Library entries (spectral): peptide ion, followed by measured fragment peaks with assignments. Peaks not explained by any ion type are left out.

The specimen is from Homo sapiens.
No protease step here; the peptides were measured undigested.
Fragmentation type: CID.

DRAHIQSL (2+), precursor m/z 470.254
219.134 -> 12 = y2
240.619 -> 2 = b4^2
242.150 -> 5 = internal IQ
255.108 -> 2 = b2-NH3
272.135 -> 3 = b2
297.162 -> 6 = b5^2
329.182 -> 14 = y3-H2O
343.173 -> 1 = b3
347.193 -> 22 = y3
352.680 -> 2 = b6-NH3^2
361.191 -> 100 = b6^2
395.701 -> 32 = b7-H2O^2
403.735 -> 1 = y7-H2O^2
404.707 -> 48 = b7^2
412.740 -> 10 = y7^2
442.265 -> 2 = y4-H2O
460.281 -> 4 = y4
461.249 -> 30 = p-H2O^2
461.742 -> 44 = p-NH3^2
480.231 -> 25 = b4
565.323 -> 3 = a5
593.315 -> 42 = b5
597.332 -> 2 = y5
668.370 -> 2 = y6
721.375 -> 20 = b6
Conf.: 99%